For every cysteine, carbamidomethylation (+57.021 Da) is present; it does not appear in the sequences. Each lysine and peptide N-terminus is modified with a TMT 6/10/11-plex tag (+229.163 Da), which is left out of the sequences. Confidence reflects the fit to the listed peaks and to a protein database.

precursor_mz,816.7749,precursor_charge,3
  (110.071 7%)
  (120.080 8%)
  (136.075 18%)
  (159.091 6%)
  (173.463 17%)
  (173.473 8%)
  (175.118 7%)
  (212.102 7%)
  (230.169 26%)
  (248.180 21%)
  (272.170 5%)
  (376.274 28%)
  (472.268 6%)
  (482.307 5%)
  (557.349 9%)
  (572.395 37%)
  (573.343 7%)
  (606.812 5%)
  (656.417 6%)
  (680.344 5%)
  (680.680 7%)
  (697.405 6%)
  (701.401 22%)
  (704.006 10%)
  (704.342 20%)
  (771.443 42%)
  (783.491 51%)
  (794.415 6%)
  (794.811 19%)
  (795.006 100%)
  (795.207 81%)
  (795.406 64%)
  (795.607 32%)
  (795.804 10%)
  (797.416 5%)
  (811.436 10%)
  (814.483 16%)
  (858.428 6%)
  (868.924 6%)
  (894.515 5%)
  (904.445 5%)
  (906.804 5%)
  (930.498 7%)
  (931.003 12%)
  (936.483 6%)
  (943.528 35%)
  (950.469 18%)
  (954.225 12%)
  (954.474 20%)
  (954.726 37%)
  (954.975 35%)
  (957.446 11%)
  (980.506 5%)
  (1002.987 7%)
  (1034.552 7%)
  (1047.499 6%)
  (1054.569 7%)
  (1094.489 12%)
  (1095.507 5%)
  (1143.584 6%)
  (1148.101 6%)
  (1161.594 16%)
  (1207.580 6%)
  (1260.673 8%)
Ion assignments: 376.274 -> y1 +K | 572.395 -> y3 +PV | 783.491 -> y5 +PN | 573.343 -> b3 +TLE | 701.401 -> b4 +Q | 814.483 -> b5 +L | 943.528 -> b6 +E | 1161.594 -> b7 +W[Dioxidation] | 1260.673 -> b8 +V | 894.515 -> y6-NH3 | 1143.584 -> b7-H2O | 136.075 -> Y immonium | 159.091 -> W immonium | 230.169 -> whole tag
Suggested sequence: TLEQLEW[Dioxidation]VYNQPNPVK
Probability: 0.90
Alternatives: none in contention
PTMs: dioxidation on W7; Chemical formula: C106[13C]8H176N24[15N]2O33; Matched intensity: 27%; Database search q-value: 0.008; Measured neutral mass: 2447.303 Da

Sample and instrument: This one is from Thermochaetoides thermophila. Conditions of this sample: strain: CGMCC 3.17990; material: mycelium; medium: CCM medium; time: 3 days growth; temperature: 30, 50 and 55 °C mixed in one TMT set; fraction: 7. Digestion was done with trypsin. Mass spectrometer Q Exactive Plus, fragmentation HCD.